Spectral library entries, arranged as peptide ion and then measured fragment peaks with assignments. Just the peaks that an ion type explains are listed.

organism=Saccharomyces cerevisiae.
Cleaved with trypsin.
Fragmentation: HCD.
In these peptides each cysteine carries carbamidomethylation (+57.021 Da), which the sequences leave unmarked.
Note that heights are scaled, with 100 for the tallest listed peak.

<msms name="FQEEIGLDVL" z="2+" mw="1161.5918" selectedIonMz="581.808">
<mass>86.097 88.040 120.082 132.103 143.119 171.114 187.109 201.126 215.105 229.120 231.172 243.136 258.111 259.095 259.110 276.137 286.142 354.170 372.180 385.212 387.155 399.228 405.181 498.298 500.242 506.229 516.214 517.198 534.224 619.314 629.299 647.309 676.337 686.321 704.331 789.420 817.416 914.434 915.423 932.443</mass>
<i>100 8 40 81 14 19 61 6 32 16 42 6 14 16 12 74 67 11 24 18 20 29 45 7 8 9 9 11 90 22 9 46 6 10 50 6 20 9 6 41</i>
<label>"Imm-L/I" "Imm-D" "Imm-F" "y1" "internal-IG-CO" "internal-IG" "internal-DV-CO" "internal-LD-CO" "internal-DV" "internal-LD" "y2" "internal-EI" "internal-QE" "internal-EE" "b2-NH3" "b2" "internal-GLD" "internal-EEI-H2O" "internal-EEI" "internal-GLDV" "internal-QEE" "internal-IGLD" "b3" "y5-H2O" "internal-QEEI" "a4" "b4-H2O" "b4-NH3" "b4" "a5" "b5-H2O" "b5" "a6" "b6-H2O" "b6" "a7" "b7" "b8-H2O" "b8-NH3" "b8"</label>
</msms>
Estimated confidence: 0.99